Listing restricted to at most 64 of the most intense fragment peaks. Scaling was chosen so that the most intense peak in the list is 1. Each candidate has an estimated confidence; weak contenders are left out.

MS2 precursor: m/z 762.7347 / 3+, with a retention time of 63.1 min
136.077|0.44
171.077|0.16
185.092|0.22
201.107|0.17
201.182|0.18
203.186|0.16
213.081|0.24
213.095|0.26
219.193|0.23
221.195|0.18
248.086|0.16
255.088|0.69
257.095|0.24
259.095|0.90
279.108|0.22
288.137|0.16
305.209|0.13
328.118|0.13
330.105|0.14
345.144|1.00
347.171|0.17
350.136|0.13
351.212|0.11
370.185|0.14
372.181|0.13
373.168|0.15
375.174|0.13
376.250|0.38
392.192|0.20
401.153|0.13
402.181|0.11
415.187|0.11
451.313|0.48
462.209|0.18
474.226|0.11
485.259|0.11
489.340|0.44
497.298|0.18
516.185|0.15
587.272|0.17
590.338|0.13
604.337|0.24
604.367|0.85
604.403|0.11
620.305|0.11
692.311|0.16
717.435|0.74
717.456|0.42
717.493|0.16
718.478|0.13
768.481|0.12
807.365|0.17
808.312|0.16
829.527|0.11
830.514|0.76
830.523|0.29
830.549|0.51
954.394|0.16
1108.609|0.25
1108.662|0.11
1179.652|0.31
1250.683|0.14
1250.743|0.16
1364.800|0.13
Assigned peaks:
| m/z | ion |
|---|---|
| 345.144 | y3 |
| 604.367 | b3 |
| 717.435 | b4 |
| 136.077 | Imm-Y |
| 489.340 | b2 |
| 376.250 | b1 |
| 1179.652 | b8 |
| 830.523 | b5 |
| 1108.609 | b7 |
| 248.086 | y2 |
| 1250.683 | b9 |
| 305.209 | whole tag |
| 328.118 | y3-17 |
Hits:
#1 [iTRAQ8plex]-AIDLLYDAALVSSGFTPDN (near certain)
Modifications: an iTRAQ 8-plex tag on the N-terminus
Theoretical neutral mass: 2285.1734 Da
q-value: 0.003
Neutral mass: 2285.182 Da

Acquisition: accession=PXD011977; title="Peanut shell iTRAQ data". The biological material was derived from Arachis hypogaea. Sample conditions: run type: fraction series; material: shell; extract: high-pH reversed-phase peptide fraction; itraq channels: mixed treatment conditions. Enzymatic digestion was performed using trypsin. Acquisition instrument: TripleTOF 5600.